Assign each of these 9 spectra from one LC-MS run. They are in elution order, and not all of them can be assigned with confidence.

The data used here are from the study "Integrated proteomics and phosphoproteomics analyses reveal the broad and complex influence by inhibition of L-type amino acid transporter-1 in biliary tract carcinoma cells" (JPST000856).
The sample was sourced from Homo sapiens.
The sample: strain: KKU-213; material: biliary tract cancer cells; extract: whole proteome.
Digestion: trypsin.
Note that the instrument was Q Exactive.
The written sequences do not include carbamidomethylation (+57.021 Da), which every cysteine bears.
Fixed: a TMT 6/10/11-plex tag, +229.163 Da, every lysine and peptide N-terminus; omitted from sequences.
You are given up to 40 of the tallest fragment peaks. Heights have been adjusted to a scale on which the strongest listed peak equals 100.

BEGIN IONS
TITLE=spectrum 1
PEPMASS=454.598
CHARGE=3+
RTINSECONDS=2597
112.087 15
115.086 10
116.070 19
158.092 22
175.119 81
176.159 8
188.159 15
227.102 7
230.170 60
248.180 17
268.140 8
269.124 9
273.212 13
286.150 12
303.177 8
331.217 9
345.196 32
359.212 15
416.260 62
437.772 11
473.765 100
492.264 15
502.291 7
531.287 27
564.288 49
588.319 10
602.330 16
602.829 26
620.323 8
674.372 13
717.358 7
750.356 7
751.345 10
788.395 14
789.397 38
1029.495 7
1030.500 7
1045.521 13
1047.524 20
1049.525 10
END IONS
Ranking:
1. EKDDIQR - 0.75
2. EKDDLQR - 0.25
Fragment annotation (top candidate):
m/z 175.119: y1 +R
m/z 303.177: y2 +Q
m/z 416.260: y3 +I
m/z 531.287: y4 +D
m/z 502.291: y6(2+) +KD
m/z 359.212: b1 +E
m/z 473.765: b4(2+) +KDD
m/z 158.092: y1-NH3
m/z 286.150: y2-NH3
m/z 331.217: a1
m/z 588.319: internal-KDD
m/z 112.087: imm(R-NH3)
m/z 230.170: cleaved tag

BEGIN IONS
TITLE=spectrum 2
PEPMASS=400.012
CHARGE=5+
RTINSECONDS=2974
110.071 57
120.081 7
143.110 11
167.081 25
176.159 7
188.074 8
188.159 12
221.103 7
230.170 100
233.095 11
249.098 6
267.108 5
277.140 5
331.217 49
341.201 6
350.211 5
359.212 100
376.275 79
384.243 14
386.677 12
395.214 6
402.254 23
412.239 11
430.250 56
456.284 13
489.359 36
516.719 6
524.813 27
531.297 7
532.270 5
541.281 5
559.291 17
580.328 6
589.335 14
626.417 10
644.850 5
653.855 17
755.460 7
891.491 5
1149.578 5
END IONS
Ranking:
1. EAEMEEHREHIK - 0.99
Share of listed intensity explained: 81%
Species: Homo sapiens
Fragment annotation:
m/z 376.275: y1 +K
m/z 489.359: y2 +I
m/z 626.417: y3 +H
m/z 755.460: y4 +E
m/z 456.284: y5(2+) +R
m/z 524.813: y6(2+) +H
m/z 350.211: y6(3+)
m/z 589.335: y7(2+) +E
m/z 653.855: y8(2+) +E
m/z 359.212: b1 +E
m/z 430.250: b2 +A
m/z 559.291: b3 +E
m/z 580.328: y7-H2O(2+)
m/z 644.850: y8-H2O(2+)
m/z 412.239: b2-H2O
m/z 541.281: b3-H2O
m/z 331.217: a1
m/z 402.254: a2
m/z 531.297: a3
m/z 249.098: internal-EH-H2O
m/z 267.108: internal-EH
m/z 110.071: imm(H)
m/z 230.170: cleaved tag

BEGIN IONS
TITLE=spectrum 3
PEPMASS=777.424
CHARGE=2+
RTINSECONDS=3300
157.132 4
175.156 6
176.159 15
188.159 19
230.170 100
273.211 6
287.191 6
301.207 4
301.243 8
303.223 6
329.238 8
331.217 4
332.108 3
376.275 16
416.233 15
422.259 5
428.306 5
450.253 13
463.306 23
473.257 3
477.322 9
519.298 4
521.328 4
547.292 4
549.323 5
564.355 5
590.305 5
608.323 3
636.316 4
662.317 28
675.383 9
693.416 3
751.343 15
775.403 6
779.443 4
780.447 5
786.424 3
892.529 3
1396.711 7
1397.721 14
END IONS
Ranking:
1. TSEDISQTSK - 0.99
Share of listed intensity explained: 53%
Species: Homo sapiens
Fragment annotation:
m/z 376.275: y1 +K
m/z 463.306: y2 +S
m/z 564.355: y3 +T
m/z 779.443: y5 +SQ
m/z 892.529: y6 +I
m/z 331.217: b1 +T
m/z 547.292: b3 +SE
m/z 662.317: b4 +D
m/z 775.403: b5 +I
m/z 675.383: y4-NH3
m/z 303.223: a1
m/z 519.298: a3
m/z 332.108: internal-SED
m/z 230.170: cleaved tag

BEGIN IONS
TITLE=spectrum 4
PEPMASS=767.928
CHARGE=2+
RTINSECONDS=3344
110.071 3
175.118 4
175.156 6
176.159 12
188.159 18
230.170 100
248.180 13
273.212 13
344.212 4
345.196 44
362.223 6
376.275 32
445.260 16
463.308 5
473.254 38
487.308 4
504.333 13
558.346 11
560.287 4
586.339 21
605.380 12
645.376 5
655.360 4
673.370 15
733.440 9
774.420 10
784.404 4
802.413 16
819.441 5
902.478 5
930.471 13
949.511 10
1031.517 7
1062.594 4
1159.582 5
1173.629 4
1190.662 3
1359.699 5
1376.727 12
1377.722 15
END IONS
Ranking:
1. DQLSEQTQK - 0.99
Share of listed intensity explained: 76%
Species: Homo sapiens
Fragment annotation:
m/z 376.275: y1 +K
m/z 504.333: y2 +Q
m/z 605.380: y3 +T
m/z 733.440: y4 +Q
m/z 949.511: y6 +SE
m/z 1062.594: y7 +L
m/z 1190.662: y8 +Q
m/z 345.196: b1 +D
m/z 473.254: b2 +Q
m/z 586.339: b3 +L
m/z 673.370: b4 +S
m/z 802.413: b5 +E
m/z 930.471: b6 +Q
m/z 1031.517: b7 +T
m/z 1159.582: b8 +Q
m/z 487.308: y2-NH3
m/z 1173.629: y8-NH3
m/z 655.360: b4-H2O
m/z 784.404: b5-H2O
m/z 445.260: a2
m/z 558.346: a3
m/z 645.376: a4
m/z 774.420: a5
m/z 902.478: a6
m/z 230.170: cleaved tag

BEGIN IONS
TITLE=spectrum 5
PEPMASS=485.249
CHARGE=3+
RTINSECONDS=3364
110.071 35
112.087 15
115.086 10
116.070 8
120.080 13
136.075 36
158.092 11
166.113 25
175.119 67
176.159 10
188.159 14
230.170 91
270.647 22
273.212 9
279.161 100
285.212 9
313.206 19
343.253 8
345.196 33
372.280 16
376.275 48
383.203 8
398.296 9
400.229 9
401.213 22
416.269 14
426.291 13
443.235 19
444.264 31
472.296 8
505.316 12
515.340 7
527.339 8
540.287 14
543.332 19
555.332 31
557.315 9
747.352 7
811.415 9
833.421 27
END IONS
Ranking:
1. M(ox)IEYDPERR - 0.90
Share of listed intensity explained: 56%
Species: Homo sapiens
Fragment annotation:
m/z 175.119: y1 +R
m/z 166.113: y2(2+) +R
m/z 557.315: y4 +PE
m/z 279.161: y4(2+)
m/z 158.092: y1-NH3
m/z 443.235: y3-NH3
m/z 540.287: y4-NH3
m/z 270.647: y4-NH3(2+)
m/z 426.291: b2-CH4SO
m/z 555.332: b3-CH4SO
m/z 833.421: b5-CH4SO
m/z 383.203: internal-PER
m/z 112.087: imm(R-NH3)
m/z 136.075: imm(Y)
m/z 230.170: cleaved tag

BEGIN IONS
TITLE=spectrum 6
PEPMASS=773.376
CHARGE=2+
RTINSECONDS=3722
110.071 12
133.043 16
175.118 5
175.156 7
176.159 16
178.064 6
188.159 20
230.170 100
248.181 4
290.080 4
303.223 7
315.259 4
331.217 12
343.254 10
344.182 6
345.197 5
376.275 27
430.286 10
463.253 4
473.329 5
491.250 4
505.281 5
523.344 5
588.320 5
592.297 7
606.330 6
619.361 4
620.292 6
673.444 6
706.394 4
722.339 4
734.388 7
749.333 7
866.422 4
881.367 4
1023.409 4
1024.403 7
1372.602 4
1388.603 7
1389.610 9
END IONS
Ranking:
1. TCEECNFK - 0.99
Share of listed intensity explained: 51%
Species: Homo sapiens
Fragment annotation:
m/z 376.275: y1 +K
m/z 523.344: y2 +F
m/z 331.217: b1 +T
m/z 491.250: b2 +C
m/z 620.292: b3 +E
m/z 749.333: b4 +E
m/z 1023.409: b6 +CN
m/z 303.223: a1
m/z 463.253: a2
m/z 592.297: a3
m/z 133.043: imm(C(cam))
m/z 230.170: cleaved tag

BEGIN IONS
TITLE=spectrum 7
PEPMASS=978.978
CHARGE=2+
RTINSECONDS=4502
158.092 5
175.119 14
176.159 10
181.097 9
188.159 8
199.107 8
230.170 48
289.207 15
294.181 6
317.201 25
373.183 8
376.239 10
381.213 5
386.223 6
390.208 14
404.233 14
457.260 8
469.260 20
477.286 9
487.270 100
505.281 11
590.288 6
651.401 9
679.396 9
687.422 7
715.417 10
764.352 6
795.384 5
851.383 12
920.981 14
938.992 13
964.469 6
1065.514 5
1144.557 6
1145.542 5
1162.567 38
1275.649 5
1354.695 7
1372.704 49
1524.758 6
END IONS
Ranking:
1. SST(ph)PLPTISSSAENTR - 0.98
Share of listed intensity explained: 75%
Species: Homo sapiens
Fragment annotation:
m/z 175.119: y1 +R
m/z 390.208: y3 +NT
m/z 590.288: y5 +AE
m/z 764.352: y7 +SS
m/z 851.383: y8 +S
m/z 964.469: y9 +I
m/z 1065.514: y10 +T
m/z 1162.567: y11 +P
m/z 1275.649: y12 +L
m/z 1372.704: y13 +P
m/z 317.201: b1 +S
m/z 404.233: b2 +S
m/z 795.384: b5 +T(ph)PL
m/z 158.092: y1-NH3
m/z 373.183: y3-NH3
m/z 1144.557: y11-H2O
m/z 1145.542: y11-NH3
m/z 1354.695: y13-H2O
m/z 386.223: b2-H2O
m/z 487.270: b3-H3PO4
m/z 289.207: a1
m/z 376.239: a2
m/z 181.097: internal-PT-H2O
m/z 199.107: internal-PT
m/z 230.170: cleaved tag

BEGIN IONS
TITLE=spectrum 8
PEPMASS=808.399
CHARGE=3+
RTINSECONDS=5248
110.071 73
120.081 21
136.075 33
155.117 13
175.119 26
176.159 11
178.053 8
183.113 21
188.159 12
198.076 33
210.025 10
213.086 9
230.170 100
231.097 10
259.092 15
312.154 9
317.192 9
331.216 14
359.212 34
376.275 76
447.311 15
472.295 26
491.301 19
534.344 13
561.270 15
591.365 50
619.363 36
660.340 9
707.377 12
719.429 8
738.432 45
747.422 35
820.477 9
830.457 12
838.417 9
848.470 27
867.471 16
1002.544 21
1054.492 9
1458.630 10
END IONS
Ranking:
1. ELFQTPGHTEESMTDDK - 0.99
Share of listed intensity explained: 67%
Species: Homo sapiens
Fragment annotation:
m/z 376.275: y1 +K
m/z 491.301: y2 +D
m/z 707.377: y4 +TD
m/z 838.417: y5 +M
m/z 1054.492: y7 +ES
m/z 359.212: b1 +E
m/z 472.295: b2 +L
m/z 619.363: b3 +F
m/z 747.422: b4 +Q
m/z 848.470: b5 +T
m/z 1002.544: b7 +PG
m/z 830.457: b5-H2O
m/z 331.216: a1
m/z 591.365: a3
m/z 719.429: a4
m/z 820.477: a5
m/z 213.086: internal-TE-H2O
m/z 231.097: internal-TE
m/z 259.092: internal-EE
m/z 110.071: imm(H)
m/z 120.081: imm(F)
m/z 230.170: cleaved tag

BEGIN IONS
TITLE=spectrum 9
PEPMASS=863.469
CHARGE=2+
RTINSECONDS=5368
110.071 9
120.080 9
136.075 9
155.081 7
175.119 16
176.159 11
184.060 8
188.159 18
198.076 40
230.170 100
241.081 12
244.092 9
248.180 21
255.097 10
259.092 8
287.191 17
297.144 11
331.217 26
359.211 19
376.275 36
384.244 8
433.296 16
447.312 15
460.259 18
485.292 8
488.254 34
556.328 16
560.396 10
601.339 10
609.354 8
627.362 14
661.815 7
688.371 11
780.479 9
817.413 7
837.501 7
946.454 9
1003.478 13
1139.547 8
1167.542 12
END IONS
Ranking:
1. EELSEEGYLAK - 0.99
Share of listed intensity explained: 51%
Species: Homo sapiens
Fragment annotation:
m/z 376.275: y1 +K
m/z 447.312: y2 +A
m/z 560.396: y3 +L
m/z 780.479: y5 +GY
m/z 359.211: b1 +E
m/z 488.254: b2 +E
m/z 601.339: b3 +L
m/z 688.371: b4 +S
m/z 817.413: b5 +E
m/z 946.454: b6 +E
m/z 1003.478: b7 +G
m/z 331.217: a1
m/z 460.259: a2
m/z 136.075: imm(Y)
m/z 230.170: cleaved tag